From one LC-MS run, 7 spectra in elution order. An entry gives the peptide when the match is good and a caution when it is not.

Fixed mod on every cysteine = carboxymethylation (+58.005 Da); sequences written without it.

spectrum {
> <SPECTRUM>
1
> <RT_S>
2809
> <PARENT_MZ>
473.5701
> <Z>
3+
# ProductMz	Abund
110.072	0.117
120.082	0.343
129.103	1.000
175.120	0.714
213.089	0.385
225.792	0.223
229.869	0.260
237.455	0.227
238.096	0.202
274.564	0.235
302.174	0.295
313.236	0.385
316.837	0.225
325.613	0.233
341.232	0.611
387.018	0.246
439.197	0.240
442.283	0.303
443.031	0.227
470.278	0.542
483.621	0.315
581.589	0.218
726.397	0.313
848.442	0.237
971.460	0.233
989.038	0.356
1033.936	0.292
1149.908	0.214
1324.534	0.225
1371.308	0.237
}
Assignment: none found

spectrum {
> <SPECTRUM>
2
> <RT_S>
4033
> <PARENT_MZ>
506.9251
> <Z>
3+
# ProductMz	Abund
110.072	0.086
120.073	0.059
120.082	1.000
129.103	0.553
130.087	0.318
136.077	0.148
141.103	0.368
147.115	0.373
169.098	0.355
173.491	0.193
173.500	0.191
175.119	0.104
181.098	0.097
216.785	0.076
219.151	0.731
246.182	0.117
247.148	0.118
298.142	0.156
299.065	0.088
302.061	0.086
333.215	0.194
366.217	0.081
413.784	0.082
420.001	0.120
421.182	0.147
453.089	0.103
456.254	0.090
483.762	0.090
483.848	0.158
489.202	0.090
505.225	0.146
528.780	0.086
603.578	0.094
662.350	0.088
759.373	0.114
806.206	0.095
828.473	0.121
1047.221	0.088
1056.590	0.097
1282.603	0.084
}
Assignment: not identified

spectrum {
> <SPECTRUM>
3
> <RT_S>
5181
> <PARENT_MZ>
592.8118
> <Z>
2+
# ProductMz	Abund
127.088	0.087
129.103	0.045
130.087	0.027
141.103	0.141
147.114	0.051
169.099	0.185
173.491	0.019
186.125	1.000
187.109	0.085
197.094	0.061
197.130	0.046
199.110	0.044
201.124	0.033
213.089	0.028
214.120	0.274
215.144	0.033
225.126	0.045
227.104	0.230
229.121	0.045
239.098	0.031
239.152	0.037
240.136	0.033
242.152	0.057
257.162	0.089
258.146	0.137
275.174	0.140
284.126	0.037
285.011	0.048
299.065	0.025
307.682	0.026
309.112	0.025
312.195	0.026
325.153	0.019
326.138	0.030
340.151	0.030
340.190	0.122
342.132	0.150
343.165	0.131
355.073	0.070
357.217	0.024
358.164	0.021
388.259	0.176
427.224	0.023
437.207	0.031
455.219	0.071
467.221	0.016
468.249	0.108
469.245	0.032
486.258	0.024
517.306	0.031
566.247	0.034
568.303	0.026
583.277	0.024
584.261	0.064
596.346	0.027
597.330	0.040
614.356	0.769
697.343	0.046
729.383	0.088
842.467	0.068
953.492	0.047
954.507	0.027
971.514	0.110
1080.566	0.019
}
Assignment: (-17.03)-QLTEELQNVK
How sure: 0.70
Peaks accounted for:
147.11	y_1 +K
225.13	b_2 +(-17.03)-QL
455.22	b_4 +TE
584.26	b_5 +E
697.34	b_6 +L
129.10	y_1-H2O
130.09	y_1-NH3
437.21	b_4-H2O
566.25	b_5-H2O
197.13	a_2
427.22	a_4

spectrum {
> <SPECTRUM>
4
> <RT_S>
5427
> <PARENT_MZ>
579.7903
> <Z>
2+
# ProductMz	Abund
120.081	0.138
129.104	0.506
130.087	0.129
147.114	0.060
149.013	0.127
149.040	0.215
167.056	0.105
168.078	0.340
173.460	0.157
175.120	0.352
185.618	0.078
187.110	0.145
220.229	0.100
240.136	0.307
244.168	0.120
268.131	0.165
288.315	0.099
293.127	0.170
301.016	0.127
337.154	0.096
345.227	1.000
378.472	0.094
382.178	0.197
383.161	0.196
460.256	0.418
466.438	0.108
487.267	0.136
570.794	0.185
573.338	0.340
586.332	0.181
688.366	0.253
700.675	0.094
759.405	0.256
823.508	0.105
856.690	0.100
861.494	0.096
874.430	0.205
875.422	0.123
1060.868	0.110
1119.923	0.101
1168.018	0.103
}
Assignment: unidentified

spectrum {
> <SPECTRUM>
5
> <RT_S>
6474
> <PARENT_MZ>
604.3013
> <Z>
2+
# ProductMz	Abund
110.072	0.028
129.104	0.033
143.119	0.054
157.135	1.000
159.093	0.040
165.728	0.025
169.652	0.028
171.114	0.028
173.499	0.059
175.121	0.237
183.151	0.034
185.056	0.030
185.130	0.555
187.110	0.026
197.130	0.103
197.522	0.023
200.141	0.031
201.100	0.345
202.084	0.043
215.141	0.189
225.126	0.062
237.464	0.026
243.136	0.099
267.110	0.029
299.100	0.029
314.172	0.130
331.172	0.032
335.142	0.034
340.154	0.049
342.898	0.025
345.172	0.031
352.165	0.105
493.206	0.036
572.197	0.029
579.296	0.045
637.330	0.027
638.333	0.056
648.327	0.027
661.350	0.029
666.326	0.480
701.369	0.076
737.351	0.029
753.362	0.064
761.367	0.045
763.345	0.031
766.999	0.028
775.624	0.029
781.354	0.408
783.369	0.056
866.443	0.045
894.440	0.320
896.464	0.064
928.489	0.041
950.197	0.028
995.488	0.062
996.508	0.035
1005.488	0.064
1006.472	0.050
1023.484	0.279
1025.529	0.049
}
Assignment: unidentified

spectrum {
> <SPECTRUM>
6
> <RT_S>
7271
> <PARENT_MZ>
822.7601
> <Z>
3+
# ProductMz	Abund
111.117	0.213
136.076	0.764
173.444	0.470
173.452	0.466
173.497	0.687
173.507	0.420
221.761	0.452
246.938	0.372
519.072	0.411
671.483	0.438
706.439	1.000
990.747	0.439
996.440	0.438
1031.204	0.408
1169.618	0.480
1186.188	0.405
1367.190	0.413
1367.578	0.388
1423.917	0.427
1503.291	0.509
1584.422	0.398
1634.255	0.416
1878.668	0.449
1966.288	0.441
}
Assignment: no reliable match

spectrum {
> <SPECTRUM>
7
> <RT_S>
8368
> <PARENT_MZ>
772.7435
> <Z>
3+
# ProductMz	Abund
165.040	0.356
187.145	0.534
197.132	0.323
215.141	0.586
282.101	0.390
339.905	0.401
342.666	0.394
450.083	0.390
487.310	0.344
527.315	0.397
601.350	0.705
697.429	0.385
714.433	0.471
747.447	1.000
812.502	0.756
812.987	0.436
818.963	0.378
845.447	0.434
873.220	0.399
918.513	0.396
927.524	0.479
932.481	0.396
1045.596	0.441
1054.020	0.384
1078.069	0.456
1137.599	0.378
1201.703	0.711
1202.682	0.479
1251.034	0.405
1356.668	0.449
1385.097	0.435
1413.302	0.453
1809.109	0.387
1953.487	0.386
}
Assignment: none found

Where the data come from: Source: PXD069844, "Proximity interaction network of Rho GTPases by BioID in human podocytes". The sample under study is from Homo sapiens. Experimental condition: material: immortalized podocytes, streptavidin pulldown; treatment: BioID bait Cdc42; genotype: nucleotide-free mutant. The protease here was trypsin. For these measurements the instrument was Orbitrap Fusion.